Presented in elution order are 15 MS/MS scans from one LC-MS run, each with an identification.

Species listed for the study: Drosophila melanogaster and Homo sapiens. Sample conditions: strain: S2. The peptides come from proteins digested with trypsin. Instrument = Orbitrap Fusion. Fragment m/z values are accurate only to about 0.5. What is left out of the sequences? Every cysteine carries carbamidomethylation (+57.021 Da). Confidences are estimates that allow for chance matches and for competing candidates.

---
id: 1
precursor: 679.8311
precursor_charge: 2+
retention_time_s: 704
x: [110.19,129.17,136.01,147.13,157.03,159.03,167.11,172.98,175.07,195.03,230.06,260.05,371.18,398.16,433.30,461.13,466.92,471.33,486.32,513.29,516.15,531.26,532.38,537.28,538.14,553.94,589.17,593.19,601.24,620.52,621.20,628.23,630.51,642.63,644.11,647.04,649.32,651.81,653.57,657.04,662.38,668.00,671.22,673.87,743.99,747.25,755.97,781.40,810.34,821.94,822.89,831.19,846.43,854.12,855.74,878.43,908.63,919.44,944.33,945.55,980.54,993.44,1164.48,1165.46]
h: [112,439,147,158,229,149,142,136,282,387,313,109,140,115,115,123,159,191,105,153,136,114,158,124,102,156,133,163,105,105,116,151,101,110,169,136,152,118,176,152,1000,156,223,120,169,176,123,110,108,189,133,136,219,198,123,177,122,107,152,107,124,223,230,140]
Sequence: GHGNFVNSVQGSR - 99%
Modified residues: none
Calculated mass: 1357.6487 Da
Precursor error: -0.8 ppm
Matched intensity: 20%
Observed mass: 1357.648 Da
What each peak is: 157.03 y1-H2O | 167.11 a2 | 175.07 y1 | 195.03 b2 | 513.29 b5 | 747.25 y7 | 846.43 y8 | 993.44 y9 | 1164.48 y11 | 1165.46 y11+i

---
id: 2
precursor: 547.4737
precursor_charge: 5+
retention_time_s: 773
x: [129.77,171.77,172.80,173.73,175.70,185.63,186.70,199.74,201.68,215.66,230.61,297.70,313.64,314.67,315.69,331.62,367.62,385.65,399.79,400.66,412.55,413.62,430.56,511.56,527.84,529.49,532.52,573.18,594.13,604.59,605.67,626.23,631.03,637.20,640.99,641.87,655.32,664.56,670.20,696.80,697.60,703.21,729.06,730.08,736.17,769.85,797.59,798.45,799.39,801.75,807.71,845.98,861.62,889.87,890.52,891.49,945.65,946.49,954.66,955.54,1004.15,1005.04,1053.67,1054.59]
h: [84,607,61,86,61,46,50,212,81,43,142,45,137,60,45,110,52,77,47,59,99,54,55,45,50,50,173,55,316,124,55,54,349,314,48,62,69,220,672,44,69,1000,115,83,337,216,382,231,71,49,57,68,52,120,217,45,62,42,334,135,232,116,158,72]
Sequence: VVDNTVVVEGKHEEREDGHGMIQR - 99%
Modified residues: none
Calculated mass: 2732.3300 Da
Precursor error: +0.8 ppm
Matched intensity: 26%
Observed mass: 2732.332 Da
What each peak is: 399.79 y7²⁺ | 604.59 y5 | 605.67 y5+i | 664.56 y11²⁺ | 729.06 y12²⁺ | 736.17 y19³⁺ | 769.85 y20³⁺ | 797.59 y13²⁺ | 861.62 y14²⁺ | 889.87 y15²⁺ | 954.66 y16²⁺ | 1004.15 y17²⁺ | 1053.67 y18²⁺

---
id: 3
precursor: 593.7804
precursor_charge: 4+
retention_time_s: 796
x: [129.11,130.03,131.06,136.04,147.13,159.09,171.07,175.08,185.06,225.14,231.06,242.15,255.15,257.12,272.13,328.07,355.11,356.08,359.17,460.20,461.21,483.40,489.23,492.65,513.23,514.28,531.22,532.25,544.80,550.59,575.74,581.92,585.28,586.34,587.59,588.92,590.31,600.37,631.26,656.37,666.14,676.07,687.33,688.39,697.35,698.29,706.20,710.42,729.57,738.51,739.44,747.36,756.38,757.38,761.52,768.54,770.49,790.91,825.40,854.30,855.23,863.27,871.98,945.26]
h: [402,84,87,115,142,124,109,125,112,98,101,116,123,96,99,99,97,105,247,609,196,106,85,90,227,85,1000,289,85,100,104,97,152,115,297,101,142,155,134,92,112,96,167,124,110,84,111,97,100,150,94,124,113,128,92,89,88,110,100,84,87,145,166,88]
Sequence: DDPLSSHKEEGAGSTSSGVATSPR - 99%
Modified residues: none
Calculated mass: 2371.0888 Da
Precursor error: +1.6 ppm
Matched intensity: 39%
Observed mass: 2371.092 Da
What each peak is: 175.08 y1 | 231.06 b2 | 272.13 y2 | 328.07 b3 | 359.17 y3 | 460.20 y4 | 461.21 y4+i | 513.23 y5-H2O | 514.28 y5-H2O+i | 531.22 y5 | 532.25 y5+i | 687.33 y7 | 756.38 b15²⁺ or y8-H2O | 757.38 y8-NH3 | 871.98 b18²⁺

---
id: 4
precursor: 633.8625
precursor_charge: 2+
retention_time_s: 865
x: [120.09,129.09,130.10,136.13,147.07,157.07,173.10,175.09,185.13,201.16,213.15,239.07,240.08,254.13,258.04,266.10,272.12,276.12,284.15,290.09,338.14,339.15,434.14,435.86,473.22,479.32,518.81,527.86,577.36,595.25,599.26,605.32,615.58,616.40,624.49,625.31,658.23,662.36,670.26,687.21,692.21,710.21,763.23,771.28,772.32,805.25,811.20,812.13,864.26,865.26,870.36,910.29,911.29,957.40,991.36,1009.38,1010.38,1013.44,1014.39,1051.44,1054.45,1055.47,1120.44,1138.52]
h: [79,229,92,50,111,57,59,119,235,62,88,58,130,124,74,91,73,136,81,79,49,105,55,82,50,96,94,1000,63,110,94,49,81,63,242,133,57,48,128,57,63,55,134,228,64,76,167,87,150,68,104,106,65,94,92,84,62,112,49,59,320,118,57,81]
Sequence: IVPSVTASHSLR - 99%
Modified residues: none
Calculated mass: 1265.7092 Da
Precursor error: +1.0 ppm
Matched intensity: 42%
Observed mass: 1265.710 Da
What each peak is: 157.07 y1-H2O | 175.09 y1 | 185.13 a2 | 213.15 b2 | 435.86 y8²⁺ | 479.32 y9²⁺ | 518.81 y10-H2O²⁺ | 527.86 y10²⁺ | 577.36 y11²⁺ | 599.26 y5 | 670.26 y6 | 771.28 y7 | 772.32 y7+i | 870.36 y8 | 957.40 y9 | 1054.45 y10 | 1055.47 y10+i

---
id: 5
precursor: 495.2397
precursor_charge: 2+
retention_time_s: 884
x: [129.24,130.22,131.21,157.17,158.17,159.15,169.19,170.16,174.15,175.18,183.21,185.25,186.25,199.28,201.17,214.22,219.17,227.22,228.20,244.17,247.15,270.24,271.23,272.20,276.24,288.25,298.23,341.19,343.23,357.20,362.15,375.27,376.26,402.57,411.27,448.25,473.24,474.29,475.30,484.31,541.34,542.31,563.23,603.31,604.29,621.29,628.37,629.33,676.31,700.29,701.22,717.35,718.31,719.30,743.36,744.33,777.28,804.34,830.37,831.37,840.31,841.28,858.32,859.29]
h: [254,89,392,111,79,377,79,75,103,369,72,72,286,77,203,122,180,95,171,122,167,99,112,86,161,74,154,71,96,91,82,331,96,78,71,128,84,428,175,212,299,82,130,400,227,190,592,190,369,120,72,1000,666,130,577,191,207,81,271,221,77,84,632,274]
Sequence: MDDSGPVIR - 99%
Modified residues: none
Calculated mass: 988.4648 Da
Precursor error: +0.1 ppm
Matched intensity: 36%
Observed mass: 988.465 Da
What each peak is: 157.17 y1-H2O | 175.18 y1 | 219.17 a2 | 247.15 b2 | 270.24 y2-H2O | 271.23 y5²⁺ or y2-NH3 | 288.25 y2 | 362.15 b3 | 484.31 y4 | 541.34 y5 | 542.31 y5+i | 603.31 b6 | 628.37 y6 | 629.33 y6+i | 743.36 y7 | 744.33 y7+i | 840.31 y8-H2O | 858.32 y8 | 859.29 y8+i

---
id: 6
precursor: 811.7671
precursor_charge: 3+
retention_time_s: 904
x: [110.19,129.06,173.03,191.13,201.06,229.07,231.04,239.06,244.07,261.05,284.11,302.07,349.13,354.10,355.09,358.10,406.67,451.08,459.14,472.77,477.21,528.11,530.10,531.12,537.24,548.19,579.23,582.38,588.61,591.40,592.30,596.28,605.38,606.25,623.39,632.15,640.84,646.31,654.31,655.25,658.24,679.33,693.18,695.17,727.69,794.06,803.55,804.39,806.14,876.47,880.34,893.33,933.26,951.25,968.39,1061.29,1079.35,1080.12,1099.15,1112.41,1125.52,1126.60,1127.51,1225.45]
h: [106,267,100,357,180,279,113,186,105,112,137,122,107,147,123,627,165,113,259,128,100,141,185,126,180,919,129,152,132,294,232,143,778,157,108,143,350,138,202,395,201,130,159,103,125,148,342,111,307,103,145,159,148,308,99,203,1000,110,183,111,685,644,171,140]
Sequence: HTAQVAAHQQHVPASGIGLNLQR - 90%
Modified residues: none
Calculated mass: 2432.2785 Da
Precursor error: +0.4 ppm
Matched intensity: 21%
Observed mass: 2432.279 Da
What each peak is: 239.06 b2 | 472.77 b9²⁺ | 530.10 y4 | 537.24 b5 | 596.28 b11-H2O²⁺ | 605.38 b11²⁺ | 655.25 b12²⁺ | 679.33 b7 | 806.14 parent-H2O³⁺ | 1125.52 y11

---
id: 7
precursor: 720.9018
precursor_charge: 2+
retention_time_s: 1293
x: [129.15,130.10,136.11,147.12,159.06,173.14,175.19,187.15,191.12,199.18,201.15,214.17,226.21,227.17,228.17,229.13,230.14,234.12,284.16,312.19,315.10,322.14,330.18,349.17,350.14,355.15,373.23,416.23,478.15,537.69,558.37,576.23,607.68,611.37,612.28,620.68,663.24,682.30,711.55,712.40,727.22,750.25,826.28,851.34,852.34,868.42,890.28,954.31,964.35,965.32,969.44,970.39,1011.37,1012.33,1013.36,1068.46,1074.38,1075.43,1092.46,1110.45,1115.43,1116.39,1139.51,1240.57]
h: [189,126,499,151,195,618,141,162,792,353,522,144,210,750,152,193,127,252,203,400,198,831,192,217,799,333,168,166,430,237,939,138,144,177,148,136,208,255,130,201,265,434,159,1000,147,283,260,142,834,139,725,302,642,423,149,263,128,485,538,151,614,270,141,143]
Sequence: TVTAVTSVAWHLR - 98%
Modified residues: none
Calculated mass: 1439.7885 Da
Precursor error: +0.4 ppm
Matched intensity: 21%
Observed mass: 1439.789 Da
What each peak is: 159.06 immonium W | 173.14 a2 | 175.19 y1 | 201.15 b2 | 284.16 b3-H2O | 355.15 b4-H2O | 373.23 b4 | 611.37 y4 | 682.30 y5 | 868.42 y7 | 969.44 y8 | 970.39 y8+i | 1068.46 y9 | 1139.51 y10 | 1240.57 y11

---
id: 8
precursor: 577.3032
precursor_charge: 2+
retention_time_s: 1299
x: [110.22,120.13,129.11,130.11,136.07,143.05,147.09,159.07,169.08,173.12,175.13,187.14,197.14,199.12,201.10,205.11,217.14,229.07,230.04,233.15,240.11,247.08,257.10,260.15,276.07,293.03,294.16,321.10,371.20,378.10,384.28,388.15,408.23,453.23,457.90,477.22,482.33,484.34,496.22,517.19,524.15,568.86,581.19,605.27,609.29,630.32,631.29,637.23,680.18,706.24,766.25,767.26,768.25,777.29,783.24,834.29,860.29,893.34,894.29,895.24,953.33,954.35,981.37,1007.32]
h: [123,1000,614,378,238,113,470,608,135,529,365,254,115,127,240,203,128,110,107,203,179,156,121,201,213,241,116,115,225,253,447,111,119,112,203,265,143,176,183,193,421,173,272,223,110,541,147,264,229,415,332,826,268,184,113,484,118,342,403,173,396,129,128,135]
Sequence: [Gln->pyro-Glu]-QQFHLEQLK - 99%
Modified residues: cyclisation to pyroglutamate on the N-terminus
Calculated mass: 1152.5928 Da
Precursor error: -0.8 ppm
Matched intensity: 44%
Observed mass: 1152.592 Da
What each peak is: 120.13 immonium F | 129.11 y1-H2O | 147.09 y1 | 240.11 b2 | 260.15 y2 | 371.20 y3-NH3 | 384.28 y6²⁺ | 388.15 y3 | 457.90 y7²⁺ | 517.19 y4 | 524.15 b4 | 609.29 a5 | 630.32 y5 | 631.29 y5+i | 637.23 b5 | 766.25 b6 | 767.26 y6 | 768.25 y6+i | 894.29 b7 | 895.24 b7+i | 1007.32 b8

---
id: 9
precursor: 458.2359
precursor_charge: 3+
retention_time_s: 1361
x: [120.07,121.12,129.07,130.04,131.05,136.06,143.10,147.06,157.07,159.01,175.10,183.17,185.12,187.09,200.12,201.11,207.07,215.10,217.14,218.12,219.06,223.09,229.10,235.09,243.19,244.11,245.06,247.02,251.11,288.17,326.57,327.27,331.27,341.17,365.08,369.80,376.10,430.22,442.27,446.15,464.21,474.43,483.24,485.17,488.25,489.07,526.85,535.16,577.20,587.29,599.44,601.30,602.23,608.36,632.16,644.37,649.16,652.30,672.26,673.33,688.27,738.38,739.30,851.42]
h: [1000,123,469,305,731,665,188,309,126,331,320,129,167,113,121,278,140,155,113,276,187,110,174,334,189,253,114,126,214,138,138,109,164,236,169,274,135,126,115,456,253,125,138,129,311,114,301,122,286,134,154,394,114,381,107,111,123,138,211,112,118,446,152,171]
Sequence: KTSFANFMDIAK - 99%
Modified residues: none
Calculated mass: 1371.6857 Da
Precursor error: +0.1 ppm
Matched intensity: 28%
Observed mass: 1371.686 Da
What each peak is: 120.07 immonium F | 129.07 y1-H2O | 147.06 y1 | 159.01 b3²⁺ | 200.12 y2-H2O | 201.11 y2-NH3 | 218.12 y2 | 331.27 y3 | 446.15 y4 | 464.21 b4 or b8²⁺ | 535.16 b5 | 577.20 y5

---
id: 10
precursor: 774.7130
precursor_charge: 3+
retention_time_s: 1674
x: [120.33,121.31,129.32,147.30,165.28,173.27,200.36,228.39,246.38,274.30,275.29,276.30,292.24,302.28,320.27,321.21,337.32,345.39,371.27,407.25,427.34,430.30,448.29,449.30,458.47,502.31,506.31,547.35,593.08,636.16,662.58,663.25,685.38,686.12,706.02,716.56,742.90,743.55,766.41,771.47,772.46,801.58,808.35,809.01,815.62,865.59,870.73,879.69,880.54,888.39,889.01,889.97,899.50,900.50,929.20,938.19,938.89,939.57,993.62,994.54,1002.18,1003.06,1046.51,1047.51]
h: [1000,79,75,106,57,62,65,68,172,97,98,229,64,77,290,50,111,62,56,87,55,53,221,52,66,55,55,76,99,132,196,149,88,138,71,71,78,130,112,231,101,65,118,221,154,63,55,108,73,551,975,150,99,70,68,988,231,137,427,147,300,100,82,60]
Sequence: DGFQVCMDVSHFKPSELVVK - 99%
Modified residues: only the fixed ones
Calculated mass: 2321.1184 Da
Precursor error: -0.5 ppm
Matched intensity: 51%
Observed mass: 2321.117 Da
What each peak is: 120.33 immonium F | 147.30 y1 | 246.38 y2 | 292.24 a3 | 302.28 b3-H2O | 320.27 b3 | 345.39 y3 | 430.30 b4-H2O | 448.29 b4 | 449.30 b4+i | 458.47 y4 | 547.35 b5 | 636.16 y11²⁺ | 685.38 y12²⁺ | 742.90 y13²⁺ | 771.47 y7 | 772.46 y7+i | 808.35 y14²⁺ | 879.69 y15-H2O²⁺ | 888.39 y15²⁺ | 899.50 y8 | 900.50 y8+i | 929.20 y16-H2O²⁺ | 938.19 y16²⁺ | 1002.18 y17²⁺ | 1046.51 y9 | 1047.51 y9+i

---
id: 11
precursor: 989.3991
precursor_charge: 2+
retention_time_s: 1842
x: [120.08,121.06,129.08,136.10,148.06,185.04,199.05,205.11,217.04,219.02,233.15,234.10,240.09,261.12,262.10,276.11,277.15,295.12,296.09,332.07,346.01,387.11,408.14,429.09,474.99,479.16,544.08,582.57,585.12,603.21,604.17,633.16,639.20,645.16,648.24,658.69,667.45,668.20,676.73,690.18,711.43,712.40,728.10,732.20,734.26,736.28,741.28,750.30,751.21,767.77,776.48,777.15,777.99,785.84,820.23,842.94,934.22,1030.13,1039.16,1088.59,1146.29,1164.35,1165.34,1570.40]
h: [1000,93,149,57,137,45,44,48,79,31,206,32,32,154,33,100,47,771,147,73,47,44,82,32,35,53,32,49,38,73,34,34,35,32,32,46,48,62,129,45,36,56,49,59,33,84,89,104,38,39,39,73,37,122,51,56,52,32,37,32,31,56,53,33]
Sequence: KEESESEDDDMGFALFE - 99%
Modified residues: none
Calculated mass: 1976.7833 Da
Precursor error: +0.2 ppm
Matched intensity: 53%
Observed mass: 1976.784 Da
What each peak is: 120.08 immonium F | 148.06 y1 | 240.09 b2-H2O | 295.12 y2 | 387.11 b3 | 408.14 y3 | 479.16 y4 | 585.12 b5-H2O | 603.21 b5 | 604.17 b5+i | 676.73 b12²⁺ | 690.18 b6 | 741.28 b13-H2O²⁺ | 750.30 b13²⁺ | 785.84 b14²⁺ | 934.22 b8 | 1146.29 b10-H2O | 1164.35 b10 | 1570.40 b14

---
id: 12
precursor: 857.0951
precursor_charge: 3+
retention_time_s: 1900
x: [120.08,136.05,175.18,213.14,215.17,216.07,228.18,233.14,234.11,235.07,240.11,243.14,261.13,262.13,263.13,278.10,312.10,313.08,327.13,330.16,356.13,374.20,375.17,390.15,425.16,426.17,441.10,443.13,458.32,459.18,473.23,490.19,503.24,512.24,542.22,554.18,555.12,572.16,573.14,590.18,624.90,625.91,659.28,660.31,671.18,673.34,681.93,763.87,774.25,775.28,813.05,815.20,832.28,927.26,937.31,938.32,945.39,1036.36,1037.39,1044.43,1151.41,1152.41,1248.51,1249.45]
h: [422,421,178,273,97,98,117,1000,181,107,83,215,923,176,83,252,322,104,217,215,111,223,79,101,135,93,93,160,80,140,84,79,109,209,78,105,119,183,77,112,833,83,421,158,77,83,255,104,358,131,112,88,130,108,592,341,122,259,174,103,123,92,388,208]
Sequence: LFLESQNLVYNPDVYDFSIHR - 99%
Modified residues: none
Calculated mass: 2568.2649 Da
Precursor error: -0.6 ppm
Matched intensity: 75%
Observed mass: 2568.263 Da
What each peak is: 120.08 immonium F | 136.05 immonium Y | 175.18 y1 | 213.14 y3²⁺ | 233.14 a2 | 261.13 b2 | 312.10 y2 | 330.16 y5²⁺ | 356.13 b3-H2O | 374.20 b3 | 375.17 b3+i | 425.16 y3 | 503.24 b4 | 512.24 y4 | 542.22 y13³⁺ | 572.16 b5-H2O | 573.14 b5-H2O+i | 590.18 b5 | 624.90 y10²⁺ | 659.28 y5 | 660.31 y5+i | 681.93 y11²⁺ | 774.25 y6 | 775.28 y6+i | 813.05 y13²⁺ | 832.28 b7 | 937.31 y7 | 938.32 y7+i | 945.39 b8 | 1036.36 y8 | 1037.39 y8+i | 1044.43 b9 | 1151.41 y9 | 1152.41 y9+i | 1248.51 y10 | 1249.45 y10+i

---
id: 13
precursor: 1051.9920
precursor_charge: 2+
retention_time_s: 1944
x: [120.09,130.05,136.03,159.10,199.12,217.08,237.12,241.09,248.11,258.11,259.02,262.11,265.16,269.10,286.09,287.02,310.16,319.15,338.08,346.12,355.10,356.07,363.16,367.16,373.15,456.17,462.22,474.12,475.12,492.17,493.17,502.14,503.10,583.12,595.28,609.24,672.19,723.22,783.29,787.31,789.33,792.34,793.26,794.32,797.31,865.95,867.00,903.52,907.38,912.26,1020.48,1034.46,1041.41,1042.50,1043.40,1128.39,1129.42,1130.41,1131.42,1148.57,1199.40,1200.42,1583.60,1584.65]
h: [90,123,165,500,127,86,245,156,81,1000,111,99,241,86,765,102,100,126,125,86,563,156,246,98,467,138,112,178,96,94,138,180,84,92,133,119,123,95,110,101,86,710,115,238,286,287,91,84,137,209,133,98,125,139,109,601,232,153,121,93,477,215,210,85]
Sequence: WVSFPTWASEDSTFVTSR - 99%
Modified residues: none
Calculated mass: 2101.9745 Da
Precursor error: -2.4 ppm
Matched intensity: 58%
Observed mass: 2101.969 Da
What each peak is: 120.09 immonium F | 258.11 a2 | 262.11 y2 | 286.09 b2 | 346.12 y3-NH3 | 355.10 b3-H2O | 356.07 b3-H2O+i | 363.16 y3 | 373.15 b3 | 462.22 y4 | 492.17 a4 | 502.14 b4-H2O | 609.24 y5 | 792.34 y14²⁺ | 797.31 y7 | 865.95 y15²⁺ | 912.26 y8 | 1041.41 y9 | 1128.39 y10 | 1129.42 y10+i | 1199.40 y11 | 1200.42 y11+i | 1583.60 y14 | 1584.65 y14+i

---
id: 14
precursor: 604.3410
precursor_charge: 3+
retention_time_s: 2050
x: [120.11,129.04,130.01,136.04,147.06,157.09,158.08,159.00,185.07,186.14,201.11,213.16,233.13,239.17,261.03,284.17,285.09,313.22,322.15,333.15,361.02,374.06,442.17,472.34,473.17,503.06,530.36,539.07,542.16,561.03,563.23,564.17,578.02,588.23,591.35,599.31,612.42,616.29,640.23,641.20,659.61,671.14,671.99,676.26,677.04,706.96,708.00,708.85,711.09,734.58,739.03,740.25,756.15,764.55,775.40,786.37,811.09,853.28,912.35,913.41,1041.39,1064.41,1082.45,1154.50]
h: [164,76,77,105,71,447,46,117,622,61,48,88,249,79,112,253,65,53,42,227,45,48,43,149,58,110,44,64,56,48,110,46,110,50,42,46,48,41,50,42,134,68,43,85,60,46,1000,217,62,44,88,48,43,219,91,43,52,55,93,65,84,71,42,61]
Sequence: ALVIPYLEHVITEWK - 99%
Modified residues: none
Calculated mass: 1810.0029 Da
Precursor error: -1.0 ppm
Matched intensity: 60%
Observed mass: 1810.001 Da
What each peak is: 129.04 y1-H2O | 130.01 y1-NH3 | 136.04 immonium Y | 147.06 y1 | 157.09 a2 | 159.00 immonium W | 185.07 b2 | 284.17 b3 | 333.15 y2 | 472.34 y11³⁺ | 563.23 y4 | 564.17 y4+i | 578.02 y9²⁺ | 659.61 y10²⁺ | 676.26 y5 | 708.00 y11²⁺ | 764.55 y12²⁺ | 775.40 y6 | 912.35 y7 | 913.41 y7+i | 1041.39 y8 | 1154.50 y9

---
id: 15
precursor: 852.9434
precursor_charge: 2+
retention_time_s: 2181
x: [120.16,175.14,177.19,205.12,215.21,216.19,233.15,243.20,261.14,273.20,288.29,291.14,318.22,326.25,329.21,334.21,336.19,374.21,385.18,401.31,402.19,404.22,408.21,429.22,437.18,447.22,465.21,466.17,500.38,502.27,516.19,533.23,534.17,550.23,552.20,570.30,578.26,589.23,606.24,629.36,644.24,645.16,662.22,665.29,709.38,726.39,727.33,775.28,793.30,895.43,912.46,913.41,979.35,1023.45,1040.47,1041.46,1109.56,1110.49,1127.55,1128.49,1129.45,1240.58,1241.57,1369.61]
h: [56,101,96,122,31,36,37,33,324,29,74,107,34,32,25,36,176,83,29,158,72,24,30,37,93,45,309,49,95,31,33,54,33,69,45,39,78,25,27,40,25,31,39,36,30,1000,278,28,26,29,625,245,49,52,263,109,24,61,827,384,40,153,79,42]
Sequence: GFMEISQWPEVLLR - 99%
Modified residues: none
Calculated mass: 1703.8705 Da
Precursor error: +1.0 ppm
Matched intensity: 79%
Observed mass: 1703.872 Da
What each peak is: 120.16 immonium F | 175.14 y1 | 177.19 a2 | 205.12 b2 | 288.29 y2 | 318.22 b3-H2O | 336.19 b3 | 401.31 y3 | 437.18 a4 | 447.22 b4-H2O | 465.21 b4 | 466.17 b4+i | 500.38 y4 | 550.23 a5 | 578.26 b5 | 629.36 y5 | 665.29 b6 | 726.39 y6 | 727.33 y6+i | 775.28 b7-H2O | 793.30 b7 | 895.43 y7-NH3 | 912.46 y7 | 913.41 y7+i | 979.35 b8 | 1040.47 y8 | 1041.46 y8+i | 1109.56 y9-H2O | 1127.55 y9 | 1128.49 y9+i | 1240.58 y10 | 1241.57 y10+i